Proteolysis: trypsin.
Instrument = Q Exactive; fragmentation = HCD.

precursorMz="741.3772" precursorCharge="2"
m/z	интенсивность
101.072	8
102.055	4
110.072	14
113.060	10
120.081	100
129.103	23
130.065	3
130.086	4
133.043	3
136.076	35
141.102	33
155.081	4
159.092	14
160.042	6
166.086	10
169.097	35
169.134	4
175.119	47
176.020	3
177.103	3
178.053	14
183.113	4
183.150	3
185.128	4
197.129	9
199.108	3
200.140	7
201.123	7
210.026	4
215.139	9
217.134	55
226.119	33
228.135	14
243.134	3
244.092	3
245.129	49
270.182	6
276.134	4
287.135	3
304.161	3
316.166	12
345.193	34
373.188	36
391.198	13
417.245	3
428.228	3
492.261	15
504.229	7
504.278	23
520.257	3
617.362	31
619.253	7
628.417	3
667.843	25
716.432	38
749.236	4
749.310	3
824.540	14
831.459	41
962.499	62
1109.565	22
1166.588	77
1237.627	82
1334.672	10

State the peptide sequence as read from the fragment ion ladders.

The neutral mass calculated from the precursor m/z 741.3772 and charge 2+ is 1480.740 Da.

The y series is read from the C-terminus and starts from water plus a proton (19.018):
y1 175.119: +156.101 = R
y2 304.161: +129.042 = E
y3 417.245: +113.084 = L/I
y4 504.278: +87.033 = S
y5 617.362: +113.084 = L/I
y6 716.432: +99.070 = V
y7 831.459: +115.027 = D
y8 962.499: +131.040 = M
y9 1109.565: +147.066 = F
y10 1166.588: +57.023 = G
y11 1237.627: +71.039 = A
y12 1334.672: +97.045 = P
Step from the last y ion to MH+: 147.08 = F

The b-ion series, read from the N-terminus, with a start of 1.007 (one proton):
b2 245.129: +244.122 = tentatively F + P, or L/I + M, order unknown
b3 316.166: +71.037 = A
b4 373.188: +57.022 = G
b5 520.257: +147.069 = F

The peptide that matches is FPAGFMDVISIER, with a calculated mass of 1480.738 Da. The masses do not tell L from I, so that choice is not read from the ladders.

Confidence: 0.99
Annotated peaks:
  175.119 y1
  304.161 y2
  417.245 y3
  504.278 y4
  617.362 y5
  716.432 y6
  831.459 y7
  962.499 y8
  1109.565 y9
  1166.588 y10
  1237.627 y11
  1334.672 y12
  667.843 y12²⁺
  245.129 b2
  316.166 b3
  373.188 b4
  520.257 b5
  287.135 y2-NH3
  217.134 a2
  345.193 a4
  492.261 a5
  141.102 PA-CO internal
  169.097 PA internal
  183.113 IS-H2O internal
  201.123 IS internal
  215.139 IE-CO internal
  226.119 PAG internal
  243.134 IE internal
  276.134 AGF internal
  504.229 PAGFM internal
  619.253 PAGFMD internal
  102.055 immonium E
  120.081 immonium F